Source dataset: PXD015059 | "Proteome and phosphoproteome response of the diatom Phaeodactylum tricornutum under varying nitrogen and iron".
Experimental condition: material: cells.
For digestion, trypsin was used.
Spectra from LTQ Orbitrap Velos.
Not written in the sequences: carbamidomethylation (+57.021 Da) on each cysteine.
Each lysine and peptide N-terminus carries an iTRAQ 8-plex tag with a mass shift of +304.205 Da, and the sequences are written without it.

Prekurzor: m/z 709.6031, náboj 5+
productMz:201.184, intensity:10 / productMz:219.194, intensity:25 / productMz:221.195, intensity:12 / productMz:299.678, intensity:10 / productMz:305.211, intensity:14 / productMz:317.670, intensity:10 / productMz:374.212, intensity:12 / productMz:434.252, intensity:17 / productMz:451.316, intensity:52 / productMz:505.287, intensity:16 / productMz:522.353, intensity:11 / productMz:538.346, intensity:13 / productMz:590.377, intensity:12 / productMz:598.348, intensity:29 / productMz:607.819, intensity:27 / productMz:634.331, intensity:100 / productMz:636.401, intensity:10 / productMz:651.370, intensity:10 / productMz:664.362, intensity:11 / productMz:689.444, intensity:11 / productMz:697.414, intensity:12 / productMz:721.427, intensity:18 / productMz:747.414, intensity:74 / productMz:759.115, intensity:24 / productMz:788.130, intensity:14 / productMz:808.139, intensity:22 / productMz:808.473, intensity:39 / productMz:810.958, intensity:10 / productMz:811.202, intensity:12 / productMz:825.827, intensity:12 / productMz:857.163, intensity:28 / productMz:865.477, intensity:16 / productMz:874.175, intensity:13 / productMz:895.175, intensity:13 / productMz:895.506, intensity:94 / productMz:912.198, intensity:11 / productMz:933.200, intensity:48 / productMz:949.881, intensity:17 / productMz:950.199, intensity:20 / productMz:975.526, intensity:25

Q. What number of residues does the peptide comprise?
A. Peptide length = 19 residues.

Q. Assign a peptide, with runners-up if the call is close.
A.
#1 EAEIIDFFLKDKLQDEVM[Oxidation]K	0.99

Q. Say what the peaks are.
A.
451.316  y1
598.348  y2
299.678  y2++
697.414  y3
865.477  y9++
721.427  y10+++
759.115  y11+++
808.139  y12+++
857.163  y13+++
895.506  y14+++
933.200  y15+++
434.252  b1
505.287  b2
634.331  b3
747.414  b4
975.526  b6
788.130  b12+++
825.827  b13+++
305.211  tag ion
808.473  y12+++ 13C

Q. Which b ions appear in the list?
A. b1, b2, b3, b4, b6, b12 and b13.

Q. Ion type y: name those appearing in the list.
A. y1, y2, y3, y9, y10, y11, y12, y13, y14 and y15.

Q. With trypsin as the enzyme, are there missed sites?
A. Yes, 2: after K10 and K12.

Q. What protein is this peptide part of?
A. Small ribosomal subunit protein uS5 (PTTT1_LOCUS50395, A0A8J9TYP1), residues 75 to 93.